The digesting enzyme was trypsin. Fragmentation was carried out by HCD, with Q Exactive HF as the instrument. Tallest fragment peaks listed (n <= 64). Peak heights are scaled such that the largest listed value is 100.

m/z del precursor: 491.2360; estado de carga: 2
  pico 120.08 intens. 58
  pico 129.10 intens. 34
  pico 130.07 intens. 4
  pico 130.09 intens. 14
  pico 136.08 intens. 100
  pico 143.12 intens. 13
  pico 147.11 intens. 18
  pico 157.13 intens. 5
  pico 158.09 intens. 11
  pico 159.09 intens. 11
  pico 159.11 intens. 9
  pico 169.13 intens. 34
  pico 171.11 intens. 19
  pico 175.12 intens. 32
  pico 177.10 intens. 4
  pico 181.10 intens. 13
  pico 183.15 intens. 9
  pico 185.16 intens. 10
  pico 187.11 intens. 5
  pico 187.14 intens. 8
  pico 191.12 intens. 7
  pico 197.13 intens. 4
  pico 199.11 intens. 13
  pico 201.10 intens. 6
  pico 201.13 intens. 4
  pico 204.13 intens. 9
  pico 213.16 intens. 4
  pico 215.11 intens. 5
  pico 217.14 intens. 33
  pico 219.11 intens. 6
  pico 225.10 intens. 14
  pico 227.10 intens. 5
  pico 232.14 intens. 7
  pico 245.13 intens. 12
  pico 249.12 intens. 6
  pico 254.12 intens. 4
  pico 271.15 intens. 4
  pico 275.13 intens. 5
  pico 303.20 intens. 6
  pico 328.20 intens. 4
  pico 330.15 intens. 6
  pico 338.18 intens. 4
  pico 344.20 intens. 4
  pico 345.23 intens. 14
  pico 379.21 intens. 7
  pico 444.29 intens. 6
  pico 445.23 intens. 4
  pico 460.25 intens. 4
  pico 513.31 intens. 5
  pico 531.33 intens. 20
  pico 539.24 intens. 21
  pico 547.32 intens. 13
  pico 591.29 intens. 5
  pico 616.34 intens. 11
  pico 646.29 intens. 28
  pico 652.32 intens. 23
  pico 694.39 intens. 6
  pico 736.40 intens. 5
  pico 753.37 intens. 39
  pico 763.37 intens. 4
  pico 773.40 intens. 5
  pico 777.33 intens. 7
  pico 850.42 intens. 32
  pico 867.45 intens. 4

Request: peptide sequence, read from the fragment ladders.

Neutral precursor mass: 980.457 Da, from m/z 491.2360 at charge 2+.

Here is the y series, read from the C-terminus and starting from water plus a proton (19.018):
y1 175.12: +156.10 = R
y3 379.21: +204.09 = a gap, perhaps F + G
y4 539.24: +160.03 = C(+57.02)
y5 652.32: +113.08 = L/I
y6 753.37: +101.05 = T
y7 850.42: +97.05 = P
Interval from the last y ion to the full peptide (MH+): 131.04 = M

Reading, N- to C-terminus: MPTLC[Carbamidomethyl][204.09]R (unresolved stretches are given as masses). I and L are not distinguished.

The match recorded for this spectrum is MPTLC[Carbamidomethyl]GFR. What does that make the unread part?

Gap 204.09 -> GF (204.090)
Total: 980.457 Da calculated, 980.457 Da from the precursor.

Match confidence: good, 90%
Other possibilities: MPTIC[Carbamidomethyl]GFR, speculative, 5%
Marked peaks, taking the likeliest candidate: 120.08 imm. F, 753.37 y6, 175.12 y1, 850.42 y7, 652.32 y5, 539.24 y4, 158.09 y1-NH3, 379.21 y3, 330.15 b3, 201.10 a2